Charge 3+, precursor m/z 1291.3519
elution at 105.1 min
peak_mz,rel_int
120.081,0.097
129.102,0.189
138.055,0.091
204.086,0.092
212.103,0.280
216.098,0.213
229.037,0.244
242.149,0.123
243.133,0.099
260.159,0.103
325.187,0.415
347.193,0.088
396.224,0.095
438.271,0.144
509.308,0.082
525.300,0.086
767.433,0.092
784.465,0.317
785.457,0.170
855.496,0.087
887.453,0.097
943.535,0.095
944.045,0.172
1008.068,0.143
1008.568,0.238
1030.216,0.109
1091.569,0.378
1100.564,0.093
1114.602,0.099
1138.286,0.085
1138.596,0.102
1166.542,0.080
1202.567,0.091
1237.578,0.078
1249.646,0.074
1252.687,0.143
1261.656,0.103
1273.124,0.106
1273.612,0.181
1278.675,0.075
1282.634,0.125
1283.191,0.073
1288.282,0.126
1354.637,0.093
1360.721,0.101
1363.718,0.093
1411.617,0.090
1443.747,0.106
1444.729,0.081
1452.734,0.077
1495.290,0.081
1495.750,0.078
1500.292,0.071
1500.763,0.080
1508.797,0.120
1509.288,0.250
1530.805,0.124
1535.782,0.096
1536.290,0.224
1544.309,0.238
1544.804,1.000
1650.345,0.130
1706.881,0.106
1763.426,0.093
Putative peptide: KRFSMVVQDGIVKALN(+0.98)VEPDGTGLTC(+57.02)SLAPNIISQL, probability 0.65
Neutral mass: 3871.034 Da
Peak annotations: 1544.804 is b29^2 | 325.187 is PNI internal | 1091.569 is b9 | 784.465 is y7 | 212.103 is PN internal | 1509.288 is b28^2 | 1008.568 is b18^2 | 1536.290 is b29-NH3^2 | 216.098 is SQ internal | 944.045 is b17^2 | 438.271 is PNII internal | 1650.345 is b31^2 | 242.149 is y2-H2O | 1706.881 is b32^2 | 1443.747 is b27-H2O^2 | 1261.656 is b11 | 260.159 is y2 | 1360.721 is b12 | 243.133 is y2-NH3 | 1114.602 is b20^2 | 120.081 is immonium F | 1535.782 is b29-H2O^2 | 396.224 is LAPN internal | 1763.426 is b33^2 | 767.433 is y7-NH3 | 347.193 is y3 | 855.496 is y8 | 525.300 is PNIIS internal | 1500.763 is b28-NH3^2 | 1452.734 is b27^2 | 1278.675 is b24^2 | 1500.292 is b28-H2O^2

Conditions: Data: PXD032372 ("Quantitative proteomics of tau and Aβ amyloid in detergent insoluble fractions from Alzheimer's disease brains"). Derived from Homo sapiens. Sample details: material: frontal cortex; clinical group: Alzheimer's disease. Digestion: Lys-N. The instrument in this experiment was Orbitrap Eclipse; ions were fragmented by HCD.